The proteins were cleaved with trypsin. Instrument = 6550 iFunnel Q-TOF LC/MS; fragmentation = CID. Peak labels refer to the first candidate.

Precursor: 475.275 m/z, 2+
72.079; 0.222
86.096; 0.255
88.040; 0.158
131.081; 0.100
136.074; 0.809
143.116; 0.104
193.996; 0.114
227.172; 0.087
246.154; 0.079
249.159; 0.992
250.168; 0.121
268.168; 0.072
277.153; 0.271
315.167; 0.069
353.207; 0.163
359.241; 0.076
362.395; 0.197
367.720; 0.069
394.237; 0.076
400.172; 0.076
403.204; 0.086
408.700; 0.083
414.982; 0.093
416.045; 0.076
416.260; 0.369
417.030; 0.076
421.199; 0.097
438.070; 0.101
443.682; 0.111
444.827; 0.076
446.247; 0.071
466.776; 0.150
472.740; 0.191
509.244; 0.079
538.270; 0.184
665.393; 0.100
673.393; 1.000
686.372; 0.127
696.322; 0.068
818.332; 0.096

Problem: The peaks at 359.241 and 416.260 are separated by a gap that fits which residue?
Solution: The match is glycine (G): gap 57.019, residue mass 57.021.

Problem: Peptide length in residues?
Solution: 9 residues long.

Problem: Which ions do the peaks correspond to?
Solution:
246.154 → y2 +AR
359.241 → y3 +I
416.260 → y4 +G
673.393 → y7 +SGL
277.153 → b2 +YL
421.199 → b4 +SG
686.372 → b7-H2O
249.159 → a2
315.167 → int(SGLG)
86.096 → imm(L/I)
136.074 → imm(Y)

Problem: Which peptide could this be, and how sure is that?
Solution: YLSGLGIAR
Probability: 0.95

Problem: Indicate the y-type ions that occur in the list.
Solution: y2, y3, y4 and y7.

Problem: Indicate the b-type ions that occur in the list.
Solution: b2 and b4.

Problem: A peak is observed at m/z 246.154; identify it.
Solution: m/z 246.154 is due to y2, that is, the last 2 residues (AR), charge 1+.

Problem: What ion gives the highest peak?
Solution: m/z 673.393 is due to y7, that is, the last 7 residues (SGLGIAR), charge 1+.